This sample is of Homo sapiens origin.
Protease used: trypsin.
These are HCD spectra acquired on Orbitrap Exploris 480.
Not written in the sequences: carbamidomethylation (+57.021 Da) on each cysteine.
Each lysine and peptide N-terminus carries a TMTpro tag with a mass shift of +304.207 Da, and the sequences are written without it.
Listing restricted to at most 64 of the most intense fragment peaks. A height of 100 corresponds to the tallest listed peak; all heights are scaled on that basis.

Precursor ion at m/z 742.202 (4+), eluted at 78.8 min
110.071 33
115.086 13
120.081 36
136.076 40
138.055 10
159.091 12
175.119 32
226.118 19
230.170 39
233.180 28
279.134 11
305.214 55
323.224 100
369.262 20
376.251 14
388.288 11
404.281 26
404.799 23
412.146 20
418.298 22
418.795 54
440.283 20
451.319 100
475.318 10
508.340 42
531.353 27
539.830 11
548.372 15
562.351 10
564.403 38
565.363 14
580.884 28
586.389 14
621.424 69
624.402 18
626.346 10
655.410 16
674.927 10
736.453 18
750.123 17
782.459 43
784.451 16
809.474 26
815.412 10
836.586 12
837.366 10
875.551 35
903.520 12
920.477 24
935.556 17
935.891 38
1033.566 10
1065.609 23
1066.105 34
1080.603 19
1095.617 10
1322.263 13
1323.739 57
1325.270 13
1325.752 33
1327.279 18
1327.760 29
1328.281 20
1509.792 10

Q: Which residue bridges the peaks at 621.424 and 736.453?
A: The spacing comes out at 115.029. That corresponds to asparagine (N) with deamidation, residue mass 115.027.

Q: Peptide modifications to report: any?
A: Yes - deamidation on N16.

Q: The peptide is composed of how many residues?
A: The peptide is 19 residues long.

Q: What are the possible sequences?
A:
  KVPQVSTPTLVEVSRN(deam)LGK, probability 99%

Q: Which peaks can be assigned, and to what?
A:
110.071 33 ?
115.086 13 ?
120.081 36 ?
136.076 40 ?
138.055 10 ?
159.091 12 ?
175.119 32 ?
226.118 19 ?
230.170 39 ?
233.180 28 ?
279.134 11 ?
305.214 55 whole tag
323.224 100 ?
369.262 20 b1(2+)
376.251 14 ?
388.288 11 ?
404.281 26 ?
404.799 23 ?
412.146 20 ?
418.298 22 ?
418.795 54 b2(2+)
440.283 20 ?
451.319 100 y1
475.318 10 ?
508.340 42 y2
531.353 27 b4(2+)
539.830 11 y7(2+)
548.372 15 ?
562.351 10 ?
564.403 38 ?
565.363 14 ?
580.884 28 b5(2+)
586.389 14 ?
621.424 69 y3
624.402 18 b6(2+)
626.346 10 ?
655.410 16 ?
674.927 10 b7(2+)
736.453 18 y4
750.123 17 ?
782.459 43 b16(3+)
784.451 16 ?
809.474 26 y12(2+)
815.412 10 ?
836.586 12 b2
837.366 10 ?
875.551 35 ?
903.520 12 y14(2+)
920.477 24 ?
935.556 17 ?
935.891 38 ?
1033.566 10 ?
1065.609 23 y17(2+)
1066.105 34 y17(2+) iso1
1080.603 19 ?
1095.617 10 ?
1322.263 13 ?
1323.739 57 ?
1325.270 13 ?
1325.752 33 ?
1327.279 18 ?
1327.760 29 ?
1328.281 20 ?
1509.792 10 ?

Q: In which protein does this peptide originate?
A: Albumin (ALB, P02768), residues 438 to 456.